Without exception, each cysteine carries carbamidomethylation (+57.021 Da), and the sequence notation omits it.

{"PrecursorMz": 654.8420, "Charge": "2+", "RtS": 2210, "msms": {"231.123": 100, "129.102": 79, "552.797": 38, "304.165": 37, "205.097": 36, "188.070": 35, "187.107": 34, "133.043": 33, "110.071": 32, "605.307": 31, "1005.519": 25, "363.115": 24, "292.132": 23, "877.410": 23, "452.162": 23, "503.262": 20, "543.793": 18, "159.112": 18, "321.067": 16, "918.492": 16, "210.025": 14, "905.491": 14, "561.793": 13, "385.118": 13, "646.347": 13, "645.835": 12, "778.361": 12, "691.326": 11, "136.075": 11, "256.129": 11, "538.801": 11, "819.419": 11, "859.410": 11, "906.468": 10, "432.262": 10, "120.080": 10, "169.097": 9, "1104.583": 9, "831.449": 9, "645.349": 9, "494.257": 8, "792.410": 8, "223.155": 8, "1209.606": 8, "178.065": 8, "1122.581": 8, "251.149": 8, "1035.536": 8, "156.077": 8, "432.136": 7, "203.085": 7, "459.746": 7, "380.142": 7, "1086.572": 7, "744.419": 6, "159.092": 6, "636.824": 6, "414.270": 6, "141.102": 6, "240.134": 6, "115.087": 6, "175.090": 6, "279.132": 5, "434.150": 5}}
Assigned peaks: 205.097 y1 +W | 304.165 y2 +V | 432.262 y3 +K | 1035.536 y9 | 1122.581 y10 +S | 561.793 y10++ | 1209.606 y11 +S | 605.307 y11++ | 187.107 b2 +VS | 691.326 b7 | 778.361 b8 +S | 1005.519 b10 +VK | 503.262 b10++ | 1104.583 b11 +V | 552.797 b11++ | 169.097 b2-H2O | 256.129 b3-H2O | 859.410 b9-H2O | 494.257 b10-H2O++ | 1086.572 b11-H2O | 543.793 b11-H2O++ | 159.112 a2 | 645.835 prec-H2O++ | 414.270 int SVKV | 159.092 imm(W)
Proposed peptide: VSSSSDKSVKVW [99%]
Elemental formula: C57H93N15O20; Precursor mass error: -2.0 ppm; Explained intensity: 39%; Bonds covered: 8 of 11; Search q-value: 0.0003; Organism: Homo sapiens; Order not fixed by the main ion series: S4-K7

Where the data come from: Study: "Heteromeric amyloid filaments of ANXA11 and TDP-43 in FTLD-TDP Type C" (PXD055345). Derived from Homo sapiens. enzyme=chymotrypsin. Setup: Q Exactive Plus, HCD.